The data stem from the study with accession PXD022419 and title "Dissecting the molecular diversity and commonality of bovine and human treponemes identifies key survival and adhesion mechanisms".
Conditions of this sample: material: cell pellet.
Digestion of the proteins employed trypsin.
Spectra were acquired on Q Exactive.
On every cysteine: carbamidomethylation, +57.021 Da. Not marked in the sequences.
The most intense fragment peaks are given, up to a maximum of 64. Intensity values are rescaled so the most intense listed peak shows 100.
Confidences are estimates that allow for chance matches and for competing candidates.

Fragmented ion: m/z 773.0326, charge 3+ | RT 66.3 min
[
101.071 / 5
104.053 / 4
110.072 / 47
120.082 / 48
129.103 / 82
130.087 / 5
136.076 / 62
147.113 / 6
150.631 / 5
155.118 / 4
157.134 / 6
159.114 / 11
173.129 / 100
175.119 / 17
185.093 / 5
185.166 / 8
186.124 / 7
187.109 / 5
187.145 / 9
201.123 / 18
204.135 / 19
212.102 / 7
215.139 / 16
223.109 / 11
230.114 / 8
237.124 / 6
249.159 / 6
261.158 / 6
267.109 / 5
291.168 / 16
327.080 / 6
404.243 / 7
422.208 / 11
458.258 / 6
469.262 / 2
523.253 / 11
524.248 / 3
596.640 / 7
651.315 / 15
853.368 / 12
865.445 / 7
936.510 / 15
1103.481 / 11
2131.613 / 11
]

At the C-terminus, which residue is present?
K, lysine.

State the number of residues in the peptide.
It has 21 residues.

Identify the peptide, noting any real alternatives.
SIKEIVHEMFSYSDGATMSGK
Match confidence: confident

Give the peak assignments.
mz,ion
147.11,y1
204.14,y2
291.17,y3
422.21,y4
523.25,y5
651.32,y7
853.37,y9
1103.48,y11
201.12,b2
458.26,b4
404.24,b7^2
936.51,b8
129.10,y1-H2O
130.09,y1-NH3
186.12,y2-H2O
187.11,y2-NH3
173.13,a2
212.10,internal GAT-H2O
230.11,internal GAT
267.11,internal HE
104.05,imm M
110.07,imm H
120.08,imm F
136.08,imm Y

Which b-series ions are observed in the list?
b2, b4, b7 and b8.

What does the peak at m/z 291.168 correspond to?
Identity of m/z 291.168: y3 - the last 3 residues (SGK), charge 1+.

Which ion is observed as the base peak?
The identity of the m/z 173.129 peak is a2: the first 2 residues (SI), charge 1+, minus CO.